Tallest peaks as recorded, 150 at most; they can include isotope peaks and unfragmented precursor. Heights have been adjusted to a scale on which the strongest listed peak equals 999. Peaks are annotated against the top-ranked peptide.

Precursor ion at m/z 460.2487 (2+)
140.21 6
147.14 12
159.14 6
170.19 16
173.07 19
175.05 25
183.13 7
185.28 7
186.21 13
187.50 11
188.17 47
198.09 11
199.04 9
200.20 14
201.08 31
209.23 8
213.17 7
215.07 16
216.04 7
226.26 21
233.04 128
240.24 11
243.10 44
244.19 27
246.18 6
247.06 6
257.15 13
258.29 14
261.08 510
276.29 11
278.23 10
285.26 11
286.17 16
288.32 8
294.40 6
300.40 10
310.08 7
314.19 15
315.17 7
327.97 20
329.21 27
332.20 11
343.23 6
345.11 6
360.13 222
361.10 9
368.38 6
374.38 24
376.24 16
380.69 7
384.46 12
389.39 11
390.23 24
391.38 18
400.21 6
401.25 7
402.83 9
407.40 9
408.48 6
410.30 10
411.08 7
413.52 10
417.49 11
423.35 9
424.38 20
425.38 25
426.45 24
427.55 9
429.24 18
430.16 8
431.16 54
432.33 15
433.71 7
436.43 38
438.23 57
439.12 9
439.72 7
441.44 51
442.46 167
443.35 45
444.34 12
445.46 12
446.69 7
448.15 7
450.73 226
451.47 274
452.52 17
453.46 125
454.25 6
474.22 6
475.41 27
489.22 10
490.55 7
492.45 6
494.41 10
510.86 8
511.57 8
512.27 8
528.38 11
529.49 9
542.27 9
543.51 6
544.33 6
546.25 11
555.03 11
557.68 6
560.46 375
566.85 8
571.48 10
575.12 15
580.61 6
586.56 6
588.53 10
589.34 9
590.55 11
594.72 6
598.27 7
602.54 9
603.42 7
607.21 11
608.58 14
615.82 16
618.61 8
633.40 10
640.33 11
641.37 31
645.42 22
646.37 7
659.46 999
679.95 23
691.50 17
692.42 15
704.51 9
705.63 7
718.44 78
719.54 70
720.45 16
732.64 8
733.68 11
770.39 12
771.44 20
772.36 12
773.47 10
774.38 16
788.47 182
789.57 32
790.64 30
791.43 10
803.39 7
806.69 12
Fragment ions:
- y3, 374.38
- y5, 560.46
- y6, 659.46
- y7, 788.47
- b3, 360.13
- y7-NH3, 771.44
- b2-H2O, 243.10
- a2, 233.04
- b2 or y2, 261.08
- prec-H2O++, 451.47
- b3 13C, 361.10
- y7-NH3 13C, 772.36
- y7 13C, 789.57
Possible identities:
1) MEVVSLNK 0.98
PTMs: none
Elemental formula: C39H70N10O13S
Calculated monoisotopic mass: 918.4845 Da
Error: -1.7 ppm
Share of listed intensity explained: 54%
Bond coverage: 4 of 7
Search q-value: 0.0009
Neutral mass: 918.483 Da

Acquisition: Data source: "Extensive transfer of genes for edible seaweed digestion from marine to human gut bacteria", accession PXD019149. Taxonomy: Bacteroides thetaiotaomicron. Experimental condition: strain: 3731. Protein digestion was performed with trypsin. The mass spectrometer used was LTQ Orbitrap Classic, with CID as the fragmentation method. Fragments were measured at unit resolution, so match them within 0.5 m/z.